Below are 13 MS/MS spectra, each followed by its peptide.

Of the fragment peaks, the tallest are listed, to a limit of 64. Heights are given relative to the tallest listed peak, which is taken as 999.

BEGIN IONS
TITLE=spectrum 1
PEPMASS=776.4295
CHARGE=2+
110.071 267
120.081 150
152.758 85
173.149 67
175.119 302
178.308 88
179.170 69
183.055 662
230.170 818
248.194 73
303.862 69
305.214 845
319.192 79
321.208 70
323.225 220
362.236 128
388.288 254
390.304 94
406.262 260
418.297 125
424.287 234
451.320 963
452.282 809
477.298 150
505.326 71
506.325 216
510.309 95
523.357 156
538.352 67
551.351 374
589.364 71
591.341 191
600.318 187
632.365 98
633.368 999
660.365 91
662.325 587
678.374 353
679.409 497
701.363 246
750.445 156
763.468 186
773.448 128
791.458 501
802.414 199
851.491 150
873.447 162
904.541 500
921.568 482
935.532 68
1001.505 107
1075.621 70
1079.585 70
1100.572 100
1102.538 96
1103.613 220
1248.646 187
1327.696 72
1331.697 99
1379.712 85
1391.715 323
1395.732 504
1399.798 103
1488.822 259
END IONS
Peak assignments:
120.081: imm(F)
305.214: whole tag
424.287: a1
451.320: y1
452.282: b1
523.357: a2
551.351: b2
600.318: y2
679.409: b3
701.363: y3
750.445: b4
802.414: y4
851.491: b5
873.447: y5
1001.505: y6
1100.572: y7
Best match: [+304.2071]-FVQATTC[+45.9877]K[+304.2071] - 90%

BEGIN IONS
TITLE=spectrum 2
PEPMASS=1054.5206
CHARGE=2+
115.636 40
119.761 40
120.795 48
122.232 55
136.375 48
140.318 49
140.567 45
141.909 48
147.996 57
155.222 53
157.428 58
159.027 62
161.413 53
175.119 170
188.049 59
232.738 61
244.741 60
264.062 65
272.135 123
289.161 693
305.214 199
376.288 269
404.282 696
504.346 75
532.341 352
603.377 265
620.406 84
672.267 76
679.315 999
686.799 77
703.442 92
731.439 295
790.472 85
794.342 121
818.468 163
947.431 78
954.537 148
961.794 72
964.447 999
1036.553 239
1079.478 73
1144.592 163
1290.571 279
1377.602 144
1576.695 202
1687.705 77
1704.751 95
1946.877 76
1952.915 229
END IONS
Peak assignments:
175.119: y1
272.135: y2-NH3
289.161: y2
305.214: whole tag
376.288: a1
404.282: b1
504.346: a2
532.341: b2
603.377: b3
679.315: y5
703.442: a4
731.439: b4
790.472: a5
794.342: y6
818.468: b5
964.447: y8
1079.478: y9
1144.592: b8
1290.571: y11
1377.602: y12
1576.695: y14
1704.751: y15
Best match: [+304.2071]-VQAQSPNDGLDFQDNR - 99%
PTMs: a TMTpro tag on the N-terminus
Explained intensity: 76%
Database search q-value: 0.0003
Order not shown by the fragments: P6-N7, G9-L10, F12-D14

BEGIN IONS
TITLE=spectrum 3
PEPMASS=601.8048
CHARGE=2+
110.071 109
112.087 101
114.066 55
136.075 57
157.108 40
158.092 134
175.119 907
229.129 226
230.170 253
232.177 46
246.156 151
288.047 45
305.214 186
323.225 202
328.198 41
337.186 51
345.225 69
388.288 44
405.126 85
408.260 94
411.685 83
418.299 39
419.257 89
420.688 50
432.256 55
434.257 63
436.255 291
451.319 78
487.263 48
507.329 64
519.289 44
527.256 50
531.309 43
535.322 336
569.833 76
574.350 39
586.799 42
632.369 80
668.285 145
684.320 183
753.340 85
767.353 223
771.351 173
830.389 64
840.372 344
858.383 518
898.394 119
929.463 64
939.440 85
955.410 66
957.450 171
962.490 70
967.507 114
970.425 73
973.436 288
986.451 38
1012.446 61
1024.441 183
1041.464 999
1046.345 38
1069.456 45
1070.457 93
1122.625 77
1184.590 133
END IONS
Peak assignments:
112.087: imm(R-NH3)
157.108: y1-H2O
158.092: y1-NH3
175.119: y1
229.129: y2-NH3
246.156: y2
305.214: whole tag
328.198: y3-NH3
345.225: y3
408.260: a1
432.256: y4
436.255: b1
507.329: a2
519.289: y5
535.322: b2
668.285: y6
684.320: b3
753.340: b4-H2O
767.353: y7
771.351: b4
830.389: a5
840.372: b5-H2O
858.383: b5
939.440: b6-H2O
957.450: b6
Best match: [+304.2071]-MVC[+45.9877]SSVAR - 90%

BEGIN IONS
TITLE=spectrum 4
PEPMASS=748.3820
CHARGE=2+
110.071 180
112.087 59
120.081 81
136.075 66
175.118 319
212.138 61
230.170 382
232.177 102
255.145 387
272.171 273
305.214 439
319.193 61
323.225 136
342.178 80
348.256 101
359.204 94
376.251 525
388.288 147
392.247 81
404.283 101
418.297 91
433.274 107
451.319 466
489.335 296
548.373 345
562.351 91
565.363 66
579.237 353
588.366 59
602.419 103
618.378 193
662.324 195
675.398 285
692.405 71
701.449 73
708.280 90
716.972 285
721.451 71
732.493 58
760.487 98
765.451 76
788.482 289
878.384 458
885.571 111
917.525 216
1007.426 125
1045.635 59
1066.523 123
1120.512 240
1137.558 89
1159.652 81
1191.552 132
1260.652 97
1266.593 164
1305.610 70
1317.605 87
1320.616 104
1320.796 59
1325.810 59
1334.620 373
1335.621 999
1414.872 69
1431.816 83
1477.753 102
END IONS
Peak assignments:
112.087: imm(R-NH3)
175.118: y1
255.145: y2-NH3
272.171: y2
305.214: whole tag
342.178: y3-NH3
348.256: a1
359.204: y3
376.251: b1
489.335: b2
579.237: y5
618.378: b3
675.398: b4
708.280: y6
760.487: a5
788.482: b5
878.384: y8
917.525: b6
1007.426: y9
1066.523: b7
1120.512: y10
1137.558: b8
Best match: [+304.2071]-ALEGIEC[+45.9877]ASPR - 90%

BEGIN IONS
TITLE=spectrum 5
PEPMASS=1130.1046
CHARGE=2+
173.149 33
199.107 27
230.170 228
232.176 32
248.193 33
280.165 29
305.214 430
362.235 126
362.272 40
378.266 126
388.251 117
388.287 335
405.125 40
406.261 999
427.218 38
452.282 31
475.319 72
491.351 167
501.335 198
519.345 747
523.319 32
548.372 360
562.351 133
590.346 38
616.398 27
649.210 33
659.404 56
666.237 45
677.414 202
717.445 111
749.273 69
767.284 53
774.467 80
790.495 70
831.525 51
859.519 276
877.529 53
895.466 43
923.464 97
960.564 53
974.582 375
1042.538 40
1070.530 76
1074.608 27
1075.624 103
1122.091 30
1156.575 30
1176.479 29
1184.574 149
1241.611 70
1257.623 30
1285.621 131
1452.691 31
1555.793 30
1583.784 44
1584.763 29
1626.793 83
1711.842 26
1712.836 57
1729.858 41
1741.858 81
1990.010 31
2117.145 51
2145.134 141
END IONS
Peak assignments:
199.107: int PT
305.214: whole tag
378.266: a1
405.125: int PTGC[+45.9877]
406.261: b1
427.218: int PSIE
491.351: a2
501.335: b2-H2O
519.345: b2
548.372: y2
562.351: int EK[+304.2071]
616.398: b3
659.404: y3-H2O
666.237: int PTGC[+45.9877]FN
677.414: y3
717.445: b4
774.467: b5
790.495: y4
859.519: y5-H2O
877.529: y5
895.466: a6
923.464: b6
974.582: y6
1042.538: a7
1070.530: b7
1075.624: y7
1156.575: a8
1184.574: b8
1257.623: a9
1285.621: b9
1452.691: b11-NH3
1626.793: y12-NH3
1711.842: b13
Best match: [+304.2071]-TLPTGC[+45.9877]FNTPSIEK[+304.2071]P - 90%

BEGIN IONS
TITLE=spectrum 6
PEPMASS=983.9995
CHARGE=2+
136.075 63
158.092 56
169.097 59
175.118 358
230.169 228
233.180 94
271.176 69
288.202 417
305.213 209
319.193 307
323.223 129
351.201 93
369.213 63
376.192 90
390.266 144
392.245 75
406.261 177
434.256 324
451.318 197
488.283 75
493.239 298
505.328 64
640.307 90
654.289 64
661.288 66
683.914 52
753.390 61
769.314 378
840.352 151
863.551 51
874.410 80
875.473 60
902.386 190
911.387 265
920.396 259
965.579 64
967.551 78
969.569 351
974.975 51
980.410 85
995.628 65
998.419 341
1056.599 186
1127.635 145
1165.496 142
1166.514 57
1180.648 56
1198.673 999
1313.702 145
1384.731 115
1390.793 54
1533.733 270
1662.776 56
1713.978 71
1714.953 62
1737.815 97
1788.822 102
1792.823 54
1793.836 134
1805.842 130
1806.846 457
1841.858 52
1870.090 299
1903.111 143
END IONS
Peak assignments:
158.092: y1-NH3
169.097: int PA
175.118: y1
271.176: y2-NH3
288.202: y2
305.213: whole tag
369.213: int SPAL
406.261: a1
434.256: b1
488.283: y4
654.289: b3
769.314: b4
840.352: b5
911.387: b6
969.569: y9
980.410: b7-H2O
998.419: b7
1056.599: y10
1127.635: y11
1166.514: b9
1198.673: y12
1313.702: y13
1384.731: y14
1533.733: y15
Best match: [+304.2071]-EC[+45.9877]ADAASPALSLAELR - 90%

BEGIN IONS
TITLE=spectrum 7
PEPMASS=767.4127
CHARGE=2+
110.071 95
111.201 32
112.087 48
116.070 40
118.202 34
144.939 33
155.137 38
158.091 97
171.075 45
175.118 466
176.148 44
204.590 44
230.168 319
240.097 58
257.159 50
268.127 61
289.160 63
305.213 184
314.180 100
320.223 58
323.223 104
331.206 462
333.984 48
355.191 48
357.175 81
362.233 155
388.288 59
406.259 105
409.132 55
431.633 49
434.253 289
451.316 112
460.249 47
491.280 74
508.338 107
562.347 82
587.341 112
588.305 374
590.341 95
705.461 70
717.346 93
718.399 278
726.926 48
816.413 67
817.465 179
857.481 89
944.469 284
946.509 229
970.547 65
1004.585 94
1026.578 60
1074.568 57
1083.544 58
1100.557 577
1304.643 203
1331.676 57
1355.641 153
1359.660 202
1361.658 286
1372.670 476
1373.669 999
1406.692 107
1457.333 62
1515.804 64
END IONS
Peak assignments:
112.087: imm(R-NH3)
158.091: y1-NH3
175.118: y1
257.159: y2-NH3
305.213: whole tag
314.180: y3-NH3
331.206: y3
357.175: int VEQ
406.259: a1
434.253: b1
460.249: y4
491.280: b2
562.347: a3
588.305: y5
590.341: b3
717.346: y6
718.399: b5
816.413: y7
817.465: b6
944.469: y9
946.509: b7
1074.568: b8
1083.544: y11-NH3
1100.557: y11
Best match: [+304.2071]-EGVGAVEQEGVR - 99%
PTMs: a TMTpro tag on the N-terminus
Explained intensity: 47%
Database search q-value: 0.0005
Order not shown by the fragments: G4-A5, G10-V11

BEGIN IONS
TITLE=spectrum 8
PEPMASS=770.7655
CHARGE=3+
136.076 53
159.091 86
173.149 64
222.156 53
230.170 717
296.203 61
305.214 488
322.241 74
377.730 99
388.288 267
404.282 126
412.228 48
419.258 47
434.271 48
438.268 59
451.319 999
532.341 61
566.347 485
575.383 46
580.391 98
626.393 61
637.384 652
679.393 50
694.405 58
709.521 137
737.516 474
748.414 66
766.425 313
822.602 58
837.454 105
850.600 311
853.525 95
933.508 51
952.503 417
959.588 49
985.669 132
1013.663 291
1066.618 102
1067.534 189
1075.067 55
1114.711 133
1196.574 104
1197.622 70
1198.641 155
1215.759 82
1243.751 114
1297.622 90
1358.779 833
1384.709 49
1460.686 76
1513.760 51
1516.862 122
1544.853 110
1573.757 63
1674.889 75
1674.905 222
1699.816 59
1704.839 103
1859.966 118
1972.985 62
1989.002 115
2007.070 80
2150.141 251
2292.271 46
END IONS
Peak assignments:
136.076: imm(Y)
159.091: imm(W)
305.214: whole tag
451.319: y1
566.347: y2
637.384: y3
709.521: a1
737.516: b1
748.414: y4-H2O
766.425: y4
822.602: a2
837.454: b8++
850.600: b2
952.503: y5
985.669: a3
1013.663: b3
1067.534: y6
1114.711: b4
1196.574: y7
1215.759: a5
1243.751: b5
1297.622: y8
1358.779: b6
1460.686: y9
1516.862: a7
1544.853: b7
1573.757: y10
1859.966: b10
Best match: [+304.2071]-K[+304.2071]LYTEDWEADK[+304.2071] - 99%
PTMs: a TMTpro tag on the N-terminus, a TMTpro tag on K1 and a TMTpro tag on K11
Explained intensity: 66%
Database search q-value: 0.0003
Order not shown by the fragments: none

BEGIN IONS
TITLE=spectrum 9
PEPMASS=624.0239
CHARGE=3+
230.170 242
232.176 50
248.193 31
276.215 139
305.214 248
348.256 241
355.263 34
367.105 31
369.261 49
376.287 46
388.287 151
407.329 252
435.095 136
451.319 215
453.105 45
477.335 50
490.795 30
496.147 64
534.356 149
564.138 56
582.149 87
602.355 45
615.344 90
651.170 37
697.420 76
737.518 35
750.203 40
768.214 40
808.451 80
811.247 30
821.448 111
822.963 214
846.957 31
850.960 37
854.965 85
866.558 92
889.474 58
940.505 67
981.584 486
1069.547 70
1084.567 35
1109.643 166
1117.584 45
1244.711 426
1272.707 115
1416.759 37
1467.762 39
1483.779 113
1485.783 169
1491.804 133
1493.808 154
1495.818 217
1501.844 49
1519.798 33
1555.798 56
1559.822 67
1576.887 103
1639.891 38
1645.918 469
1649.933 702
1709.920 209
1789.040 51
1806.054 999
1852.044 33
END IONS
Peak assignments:
305.214: whole tag
369.261: b1++
451.319: y1
534.356: y2-CH4SO
697.420: y3-CH4SO
737.518: b1
866.558: b2
889.474: y4
940.505: y5-CH4SO
981.584: b3
1069.547: y6-CH4SO
1109.643: b4
1244.711: a5
1272.707: b5
Best match: [+304.2071]-K[+304.2071]EDQYM[+15.9949]K[+304.2071] - 90%
PTMs: a TMTpro tag on the N-terminus, a TMTpro tag on K1, oxidation on M6 and a TMTpro tag on K7
Explained intensity: 26%
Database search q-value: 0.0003
Order not shown by the fragments: none

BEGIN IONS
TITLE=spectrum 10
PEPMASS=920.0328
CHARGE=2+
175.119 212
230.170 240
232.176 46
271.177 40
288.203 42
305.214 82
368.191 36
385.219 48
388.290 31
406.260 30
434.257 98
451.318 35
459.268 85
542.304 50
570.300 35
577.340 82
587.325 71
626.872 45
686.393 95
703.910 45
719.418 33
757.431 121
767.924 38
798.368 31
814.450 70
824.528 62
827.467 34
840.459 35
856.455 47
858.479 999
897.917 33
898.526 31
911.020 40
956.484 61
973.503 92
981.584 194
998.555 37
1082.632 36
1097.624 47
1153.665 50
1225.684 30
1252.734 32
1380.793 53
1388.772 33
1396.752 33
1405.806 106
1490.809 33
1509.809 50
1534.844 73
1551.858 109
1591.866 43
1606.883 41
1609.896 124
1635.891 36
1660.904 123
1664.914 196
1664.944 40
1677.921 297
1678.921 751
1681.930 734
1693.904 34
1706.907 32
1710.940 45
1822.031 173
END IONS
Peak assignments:
175.119: y1
271.177: y2-NH3
288.203: y2
305.214: whole tag
385.219: y3-NH3
406.260: a1
434.257: b1
459.268: y4
570.300: y5-NH3
577.340: b5++
587.325: y5
626.872: b6++
686.393: y6
719.418: b8++
757.431: y7
767.924: b9-NH3++
840.459: y8-H2O
858.479: y8
911.020: p-H2O++
956.484: y9-NH3
973.503: y9
981.584: b3
1082.632: b4
1153.665: b5
1252.734: b6
1380.793: b7
1388.772: y10-NH3
1405.806: y10
1534.844: b9-NH3
1551.858: b9
1664.944: b10
Best match: [+304.2071]-EK[+304.2071]DTAVQGNIR - 99%
PTMs: a TMTpro tag on the N-terminus and a TMTpro tag on K2
Explained intensity: 46%
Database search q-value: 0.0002
Order not shown by the fragments: none

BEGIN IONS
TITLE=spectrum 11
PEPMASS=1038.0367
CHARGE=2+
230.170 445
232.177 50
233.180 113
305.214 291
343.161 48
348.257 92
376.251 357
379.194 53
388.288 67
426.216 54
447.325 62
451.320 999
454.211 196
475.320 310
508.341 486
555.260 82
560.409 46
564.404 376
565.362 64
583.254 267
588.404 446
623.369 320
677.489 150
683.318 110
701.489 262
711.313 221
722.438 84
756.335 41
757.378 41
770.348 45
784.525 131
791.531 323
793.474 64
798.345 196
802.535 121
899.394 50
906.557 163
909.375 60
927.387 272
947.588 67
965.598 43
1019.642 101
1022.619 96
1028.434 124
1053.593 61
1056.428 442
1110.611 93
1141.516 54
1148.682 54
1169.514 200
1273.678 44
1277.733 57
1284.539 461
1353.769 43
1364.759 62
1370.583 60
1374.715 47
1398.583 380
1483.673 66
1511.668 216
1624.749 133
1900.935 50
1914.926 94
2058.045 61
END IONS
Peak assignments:
305.214: whole tag
343.161: int LDN
426.216: a1
451.320: y1
454.211: b1
555.260: a2
564.404: y2
583.254: b2
677.489: y3
683.318: a3
711.313: b3
770.348: a4
791.531: y4
798.345: b4
899.394: a5
906.557: y5
909.375: b5-H2O
927.387: b5
1019.642: y6
1028.434: a6
1056.428: b6
1141.516: a7
1148.682: y7
1169.514: b7
1277.733: y8
1284.539: b8
1364.759: y9
1370.583: a9
1398.583: b9
1483.673: a10
1511.668: b10
1624.749: b11
Best match: [+304.2071]-C[+45.9877]EQSEELDNLIK[+304.2071] - 90%

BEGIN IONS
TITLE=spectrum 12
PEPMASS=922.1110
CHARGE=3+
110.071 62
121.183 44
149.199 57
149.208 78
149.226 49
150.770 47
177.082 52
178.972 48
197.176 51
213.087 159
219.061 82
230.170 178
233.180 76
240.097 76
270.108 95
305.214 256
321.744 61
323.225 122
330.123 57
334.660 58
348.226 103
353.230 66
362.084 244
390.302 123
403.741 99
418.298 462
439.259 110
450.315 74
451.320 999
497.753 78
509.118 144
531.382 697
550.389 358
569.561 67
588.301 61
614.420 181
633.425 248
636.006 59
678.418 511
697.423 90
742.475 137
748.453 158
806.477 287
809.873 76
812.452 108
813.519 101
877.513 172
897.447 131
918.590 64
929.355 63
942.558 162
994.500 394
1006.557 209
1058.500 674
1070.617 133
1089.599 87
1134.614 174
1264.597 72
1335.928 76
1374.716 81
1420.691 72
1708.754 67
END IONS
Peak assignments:
213.087: int PD
270.108: int DGP
305.214: whole tag
362.084: int DPC[+45.9877]
390.302: a1
418.298: b1
451.320: y1
509.118: int PC[+45.9877]DM[+15.9949]
531.382: b2
550.389: y2
614.420: b3-CH4SO
633.425: y3-CH4SO
678.418: b3
697.423: y3
742.475: b4-CH4SO
748.453: y4-CH4SO
806.477: b4
812.452: y4
813.519: b5-CH4SO
877.513: b5
897.447: y5-CH4SO
942.558: b6-CH4SO
994.500: y6-CH4SO
1006.557: b6
1058.500: y6
1070.617: b7-CH4SO
1134.614: b7
1420.691: b10-NH3
Best match: [+304.2071]-LLM[+15.9949]QAEQTSDGPDPC[+45.9877]DM[+15.9949]VK[+304.2071] - 90%

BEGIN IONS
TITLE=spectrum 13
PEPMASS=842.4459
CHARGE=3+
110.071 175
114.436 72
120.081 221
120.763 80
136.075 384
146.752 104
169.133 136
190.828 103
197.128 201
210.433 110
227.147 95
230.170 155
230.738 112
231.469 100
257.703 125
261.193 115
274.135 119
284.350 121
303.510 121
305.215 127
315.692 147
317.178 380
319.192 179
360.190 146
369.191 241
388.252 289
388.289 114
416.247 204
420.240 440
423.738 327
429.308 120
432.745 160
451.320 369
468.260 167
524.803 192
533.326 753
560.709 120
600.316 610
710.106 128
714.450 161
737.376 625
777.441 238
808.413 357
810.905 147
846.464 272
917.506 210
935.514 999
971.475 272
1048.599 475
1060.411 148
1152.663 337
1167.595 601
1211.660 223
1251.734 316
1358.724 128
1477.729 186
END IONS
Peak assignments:
110.071: imm(H)
120.081: imm(F)
136.075: imm(Y)
169.133: int PV-CO
197.128: int PV
305.215: whole tag
360.190: int PVY
369.191: y3++
420.240: b1
451.320: y1
533.326: b2
600.316: y2
737.376: y3
777.441: b4
808.413: y4
846.464: b5-H2O
917.506: b6-H2O
935.514: b6
971.475: y5
1048.599: b7
1167.595: y7
1211.660: b8
1358.724: b9
1477.729: y9
Best match: [+304.2071]-DIPFSAIYFPVYAHC[+45.9877]K[+304.2071] - 90%

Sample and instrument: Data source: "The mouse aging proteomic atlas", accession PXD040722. Sampled organism(s): Mus musculus. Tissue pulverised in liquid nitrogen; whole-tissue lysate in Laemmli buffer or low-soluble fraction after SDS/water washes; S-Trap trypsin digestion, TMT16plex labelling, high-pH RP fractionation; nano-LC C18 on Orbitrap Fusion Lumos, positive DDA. Proteins were subjected to digestion with trypsin. Spectra were acquired on Orbitrap Fusion Lumos.